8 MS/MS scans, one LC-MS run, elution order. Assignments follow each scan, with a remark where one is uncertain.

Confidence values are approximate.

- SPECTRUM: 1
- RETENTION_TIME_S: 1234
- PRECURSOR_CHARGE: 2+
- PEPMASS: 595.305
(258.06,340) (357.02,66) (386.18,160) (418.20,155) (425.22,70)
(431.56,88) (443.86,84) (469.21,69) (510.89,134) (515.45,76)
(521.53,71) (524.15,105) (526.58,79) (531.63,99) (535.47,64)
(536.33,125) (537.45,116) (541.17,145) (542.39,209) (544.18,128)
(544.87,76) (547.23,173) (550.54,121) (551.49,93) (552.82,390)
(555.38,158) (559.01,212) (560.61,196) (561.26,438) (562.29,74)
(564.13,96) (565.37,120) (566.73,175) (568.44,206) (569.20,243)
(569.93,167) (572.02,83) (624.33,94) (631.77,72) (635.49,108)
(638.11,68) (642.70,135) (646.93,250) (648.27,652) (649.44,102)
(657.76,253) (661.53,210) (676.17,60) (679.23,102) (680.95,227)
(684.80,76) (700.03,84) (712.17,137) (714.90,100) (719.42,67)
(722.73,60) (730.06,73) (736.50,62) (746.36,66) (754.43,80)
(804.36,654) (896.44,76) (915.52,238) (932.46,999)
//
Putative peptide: TK(fo)QGVTEAAEK
Confidence in the match: leaning
Other contenders: (fo)-TKQGVTEAAEK, doubtful
The site of the modification is ambiguous.
Neutral mass: 1188.595 Da
Marked peaks for the leading candidate: y4 = 418.20 | y5 = 547.23 | y6 = 648.27 | y8 = 804.36 | y9 = 932.46 | y10 2+ = 544.87 | b2 = 258.06 | b3 = 386.18 | b5 = 542.39 | b4-H2O = 425.22 | b7-H2O = 754.43 | b9-H2O = 896.44 | y6 iso1 = 649.44

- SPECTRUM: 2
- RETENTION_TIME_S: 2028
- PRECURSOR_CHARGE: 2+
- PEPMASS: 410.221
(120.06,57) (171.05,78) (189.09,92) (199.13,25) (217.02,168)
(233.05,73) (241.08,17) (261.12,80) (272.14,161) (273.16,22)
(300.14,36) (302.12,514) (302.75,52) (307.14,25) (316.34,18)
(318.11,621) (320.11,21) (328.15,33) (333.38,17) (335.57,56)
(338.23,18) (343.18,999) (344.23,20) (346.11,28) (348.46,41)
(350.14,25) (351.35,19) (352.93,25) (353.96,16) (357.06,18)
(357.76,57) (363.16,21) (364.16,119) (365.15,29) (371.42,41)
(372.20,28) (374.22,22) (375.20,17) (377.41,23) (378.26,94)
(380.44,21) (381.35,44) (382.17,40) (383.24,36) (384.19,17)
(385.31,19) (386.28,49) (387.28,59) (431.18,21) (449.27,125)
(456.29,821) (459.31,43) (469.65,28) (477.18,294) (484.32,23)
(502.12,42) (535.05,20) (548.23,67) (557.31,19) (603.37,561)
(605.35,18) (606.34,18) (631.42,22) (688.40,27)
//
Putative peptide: S(fo)TFIAPR
Confidence in the match: tentative
Other contenders: (fo)-STFIAPR, doubtful; ST(fo)FIAPR, doubtful
The site of the modification is ambiguous.
Neutral mass: 818.427 Da
Marked peaks for the leading candidate: y2 = 272.14 | y3 = 343.18 | y4 = 456.29 | y5 = 603.37 | y5 2+ = 302.12 | b2 = 217.02 | b3 = 364.16 | b4 = 477.18 | b5 = 548.23 | b2-H2O = 199.13 | b3-H2O = 346.11 | a2 = 189.09 | a4 = 449.27 | immonium F = 120.06 | b3 iso1 = 365.15

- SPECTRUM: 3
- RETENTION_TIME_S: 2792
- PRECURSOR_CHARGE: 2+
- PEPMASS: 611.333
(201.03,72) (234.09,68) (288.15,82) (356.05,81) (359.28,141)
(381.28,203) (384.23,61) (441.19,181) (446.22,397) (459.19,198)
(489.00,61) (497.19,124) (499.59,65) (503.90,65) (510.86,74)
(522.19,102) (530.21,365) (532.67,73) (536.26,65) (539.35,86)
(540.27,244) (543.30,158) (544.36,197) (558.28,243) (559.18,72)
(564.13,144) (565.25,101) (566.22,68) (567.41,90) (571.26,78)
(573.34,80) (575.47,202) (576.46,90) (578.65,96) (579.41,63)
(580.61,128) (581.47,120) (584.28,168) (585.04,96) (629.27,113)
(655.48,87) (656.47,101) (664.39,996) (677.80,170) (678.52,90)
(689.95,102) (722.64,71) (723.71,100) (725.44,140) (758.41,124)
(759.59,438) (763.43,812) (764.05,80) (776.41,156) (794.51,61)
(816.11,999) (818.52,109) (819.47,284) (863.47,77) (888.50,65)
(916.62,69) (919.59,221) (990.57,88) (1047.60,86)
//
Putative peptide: SGSAK(fo)VAFSAIR
Confidence in the match: fairly confident
Formula: C53H88N16O17; Neutral mass: 1220.651 Da; Residues whose order the peaks leave open: S1-G2
Marked peaks: y2 = 288.15 | y3 = 359.28 | y4 = 446.22 | y6 = 664.39 | y7 = 763.43 | y8 = 919.59 | y9 = 990.57 | y10 2+ = 539.35 | b5 = 459.19 | b6 = 558.28 | b7 = 629.27 | b8 = 776.41 | b9 = 863.47 | b11 = 1047.60 | b5-H2O = 441.19 | b6-H2O = 540.27 | b8-H2O = 758.41 | b6 iso1 = 559.18

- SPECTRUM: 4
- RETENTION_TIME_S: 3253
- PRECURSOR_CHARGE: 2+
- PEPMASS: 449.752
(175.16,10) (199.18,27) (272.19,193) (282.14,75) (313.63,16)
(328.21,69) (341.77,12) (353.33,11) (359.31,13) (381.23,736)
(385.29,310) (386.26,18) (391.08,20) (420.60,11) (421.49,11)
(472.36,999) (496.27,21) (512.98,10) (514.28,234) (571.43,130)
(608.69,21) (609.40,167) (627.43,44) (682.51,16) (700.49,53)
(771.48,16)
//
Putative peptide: (fo)-AVVESLPR
Confidence in the match: tentative
Other contenders: (fo)-AVEVSLPR, doubtful
These differ by one swap of neighbours.
Neutral mass: 897.489 Da
Marked peaks for the leading candidate: y1 = 175.16 | y2 = 272.19 | y3 = 385.29 | y4 = 472.36 | y6 = 700.49 | b2 = 199.18 | b5 = 514.28 | b6 = 627.43 | b5-H2O = 496.27 | b6-H2O = 609.40 | y3 iso1 = 386.26

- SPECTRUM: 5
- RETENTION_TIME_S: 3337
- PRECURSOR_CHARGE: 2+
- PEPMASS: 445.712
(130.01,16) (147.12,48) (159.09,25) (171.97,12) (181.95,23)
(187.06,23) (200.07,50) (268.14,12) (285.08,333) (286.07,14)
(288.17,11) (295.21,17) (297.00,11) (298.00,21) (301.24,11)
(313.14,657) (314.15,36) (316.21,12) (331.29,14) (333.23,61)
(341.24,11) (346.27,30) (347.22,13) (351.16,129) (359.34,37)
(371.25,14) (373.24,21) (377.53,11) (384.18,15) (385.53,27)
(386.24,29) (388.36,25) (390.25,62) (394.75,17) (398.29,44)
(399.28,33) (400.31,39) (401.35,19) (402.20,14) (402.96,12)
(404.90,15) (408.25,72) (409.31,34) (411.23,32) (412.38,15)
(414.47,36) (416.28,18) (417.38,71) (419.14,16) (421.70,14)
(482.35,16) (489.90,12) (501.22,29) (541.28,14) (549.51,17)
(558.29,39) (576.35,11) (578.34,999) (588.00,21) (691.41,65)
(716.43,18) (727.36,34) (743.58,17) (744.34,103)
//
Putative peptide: (fo)-GNLMGGWK
Confidence in the match: fairly confident
Formula: C39H59N11O11S; Neutral mass: 889.409 Da; Residues whose order the peaks leave open: G1-N2, M4-G5
Marked peaks: y1 = 147.12 | y2 = 333.23 | y3 = 390.25 | y5 = 578.34 | y6 = 691.41 | y6 2+ = 346.27 | b2 = 200.07 | b3 = 313.14 | b5 = 501.22 | b6 = 558.29 | b7 = 744.34 | y3-NH3 = 373.24 | b7-NH3 = 727.36 | a3 = 285.08 | immonium W = 159.09

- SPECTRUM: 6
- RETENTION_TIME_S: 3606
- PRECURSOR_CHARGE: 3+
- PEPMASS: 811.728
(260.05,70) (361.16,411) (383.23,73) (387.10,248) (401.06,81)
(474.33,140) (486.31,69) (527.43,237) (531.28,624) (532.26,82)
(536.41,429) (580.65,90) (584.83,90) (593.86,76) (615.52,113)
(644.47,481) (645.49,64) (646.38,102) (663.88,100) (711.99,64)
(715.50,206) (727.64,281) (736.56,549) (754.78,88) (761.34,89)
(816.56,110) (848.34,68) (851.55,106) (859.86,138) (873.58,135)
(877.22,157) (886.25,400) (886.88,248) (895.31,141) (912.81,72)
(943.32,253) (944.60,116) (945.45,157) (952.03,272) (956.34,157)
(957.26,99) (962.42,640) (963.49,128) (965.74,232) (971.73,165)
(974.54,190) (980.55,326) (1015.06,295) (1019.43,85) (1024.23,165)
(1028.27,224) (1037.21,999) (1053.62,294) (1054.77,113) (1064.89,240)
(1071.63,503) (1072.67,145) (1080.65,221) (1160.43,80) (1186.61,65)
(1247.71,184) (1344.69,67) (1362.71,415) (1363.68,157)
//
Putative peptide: C(pam)LVVC(cam)DSNPTSDPTGTALGISVR
Confidence in the match: leaning
Neutral mass: 2432.162 Da
Marked peaks: y3 = 361.16 | y4 = 474.33 | y5 = 531.28 | y6 = 644.47 | y7 = 715.50 | y8 = 816.56 | y9 = 873.58 | y10 = 974.54 | y11 = 1071.63 | y11 2+ = 536.41 | y12 = 1186.61 | y12 2+ = 593.86 | y15 2+ = 736.56 | y20 2+ = 1024.23 | b3 = 387.10 | b4 = 486.31 | b5 = 646.38 | b6 = 761.34 | b7 = 848.34 | b8 = 962.42 | b10 = 1160.43 | b12 = 1362.71 | b16 2+ = 859.86 | b17 2+ = 895.31 | b18 2+ = 952.03 | b19 2+ = 980.55 | b20 2+ = 1037.21 | b21 2+ = 1080.65 | y11-H2O = 1053.62 | y11-H2O 2+ = 527.43 | y12-H2O 2+ = 584.83 | y20-H2O 2+ = 1015.06 | b8-NH3 = 945.45 | b11-H2O 2+ = 615.52 | b12-H2O = 1344.69 | a2 = 260.05 | y5 iso1 = 532.26 | y6 iso1 = 645.49 | b8 iso1 = 963.49 | y11-H2O iso1 = 1054.77 | y11 iso1 = 1072.67 | b12 iso1 = 1363.68

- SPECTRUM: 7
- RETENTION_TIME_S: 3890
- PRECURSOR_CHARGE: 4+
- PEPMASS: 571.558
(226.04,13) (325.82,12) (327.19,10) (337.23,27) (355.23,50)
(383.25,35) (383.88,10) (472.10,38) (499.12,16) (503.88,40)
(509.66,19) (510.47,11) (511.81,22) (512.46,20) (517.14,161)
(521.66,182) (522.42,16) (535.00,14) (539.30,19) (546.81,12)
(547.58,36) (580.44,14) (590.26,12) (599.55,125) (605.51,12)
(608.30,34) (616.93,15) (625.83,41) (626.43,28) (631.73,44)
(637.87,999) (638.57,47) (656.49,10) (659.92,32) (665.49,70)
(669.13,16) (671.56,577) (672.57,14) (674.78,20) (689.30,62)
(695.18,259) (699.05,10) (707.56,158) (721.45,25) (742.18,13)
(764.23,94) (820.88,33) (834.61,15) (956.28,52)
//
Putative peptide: EAATN(deam)GVLLYLDKEDKVYLK
Confidence in the match: fairly confident
Formula: C104H167N23O34; Neutral mass: 2282.203 Da; Residues whose order the peaks leave open: E1-A3, G6-V7, L11-D12, K13-E14, D15-K20
Marked peaks: y6 2+ = 383.25 | y8 2+ = 511.81 | y10 2+ = 625.83 | y11 2+ = 707.56 | y11 3+ = 472.10 | y12 2+ = 764.23 | y13 3+ = 547.58 | y15 3+ = 599.55 | y16 2+ = 956.28 | y16 3+ = 637.87 | y17 3+ = 671.56 | b4-H2O = 355.23 | b10 2+ or a6 = 517.14 | y18 3+ or b13 2+ = 695.18

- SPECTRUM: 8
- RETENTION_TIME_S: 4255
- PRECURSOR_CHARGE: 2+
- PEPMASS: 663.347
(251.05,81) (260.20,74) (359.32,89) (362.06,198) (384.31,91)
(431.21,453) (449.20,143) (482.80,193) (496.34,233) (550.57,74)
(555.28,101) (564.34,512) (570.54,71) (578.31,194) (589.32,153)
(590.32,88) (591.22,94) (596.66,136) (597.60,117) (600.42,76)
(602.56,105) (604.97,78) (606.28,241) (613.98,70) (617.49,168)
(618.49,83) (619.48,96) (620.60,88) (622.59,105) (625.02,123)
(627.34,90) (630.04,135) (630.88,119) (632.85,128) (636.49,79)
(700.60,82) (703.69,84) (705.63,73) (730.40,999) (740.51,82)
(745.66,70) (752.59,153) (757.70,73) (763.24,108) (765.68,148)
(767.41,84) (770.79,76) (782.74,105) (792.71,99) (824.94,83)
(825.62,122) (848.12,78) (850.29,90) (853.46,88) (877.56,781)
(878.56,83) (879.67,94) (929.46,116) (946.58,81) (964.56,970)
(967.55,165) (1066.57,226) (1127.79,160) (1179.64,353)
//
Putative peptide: (fo)-GIYSFSFHVIK
Confidence in the match: fairly confident
Formula: C65H92N14O16; Neutral mass: 1324.679 Da; Residues whose order the peaks leave open: G1-I2, S6-F7
Marked peaks: y2 = 260.20 | y3 = 359.32 | y4 = 496.34 | y6 = 730.40 | y7 = 877.56 | y8 = 964.56 | y8 2+ = 482.80 | y9 = 1127.79 | y9 2+ = 564.34 | b3 = 362.06 | b4 = 449.20 | b8 = 967.55 | b9 = 1066.57 | b10 = 1179.64 | y8-H2O = 946.58 | b4-H2O = 431.21 | b5-H2O = 578.31 | y7 iso1 = 878.56

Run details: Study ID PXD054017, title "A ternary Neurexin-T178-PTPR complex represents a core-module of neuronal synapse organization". Species in the dataset: Mus musculus and Rattus norvegicus. Sample conditions: material: brain membrane fraction; treatment: affinity purification with anti-CBLN4; method: Orbitrap Elite, CID top10. The digestion used trypsin. MS2 fragmentation method: CID. The fragment scans are low resolution (about ±0.5 m/z).